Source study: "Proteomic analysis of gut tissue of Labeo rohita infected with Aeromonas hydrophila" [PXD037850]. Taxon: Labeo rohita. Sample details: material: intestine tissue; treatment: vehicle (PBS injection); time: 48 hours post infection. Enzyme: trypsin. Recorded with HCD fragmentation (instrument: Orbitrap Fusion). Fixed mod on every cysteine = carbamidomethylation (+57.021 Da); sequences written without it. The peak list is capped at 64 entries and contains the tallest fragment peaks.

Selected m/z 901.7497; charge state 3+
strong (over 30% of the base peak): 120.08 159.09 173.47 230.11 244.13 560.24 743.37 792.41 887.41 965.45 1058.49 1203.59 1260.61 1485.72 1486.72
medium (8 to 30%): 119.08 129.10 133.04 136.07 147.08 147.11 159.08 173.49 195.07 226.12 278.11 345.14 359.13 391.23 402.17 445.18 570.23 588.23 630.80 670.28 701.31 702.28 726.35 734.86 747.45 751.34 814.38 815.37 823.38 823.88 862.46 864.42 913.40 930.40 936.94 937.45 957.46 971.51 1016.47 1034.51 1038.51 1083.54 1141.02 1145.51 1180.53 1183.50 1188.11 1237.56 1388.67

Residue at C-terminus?
K (lysine).

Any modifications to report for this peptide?
No reportable modification.

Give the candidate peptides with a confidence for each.
  TQDGWWGVGACPQGPEDDSIRPFK | secure, 99%

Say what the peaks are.
- 147.11: y1
- 391.23: y3
- 747.45: y6
- 862.46: y7
- 1203.59: y10
- 1260.61: y11
- 630.80: y11++
- 1388.67: y12
- 1485.72: y13
- 743.37: y13++
- 823.38: y14++
- 887.41: y16++
- 936.94: y17++
- 965.45: y18++
- 1058.49: y19++
- 1237.56: y22++
- 230.11: b2
- 345.14: b3
- 402.17: b4
- 588.23: b5
- 930.40: b8
- 129.10: y1-H2O
- 734.86: y13-NH3++
- 814.38: y14-H2O++
- 570.23: b5-H2O
- 560.24: a5
- 226.12: int PQ
- 359.13: int DGW
- 120.08: F immonium
- 133.04: C(cam) immonium
- 159.09: W immonium
- 823.88: y14++ 13C
- 937.45: y17++ 13C
- 1486.72: y13 13C

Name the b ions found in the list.
b2, b3, b4, b5 and b8.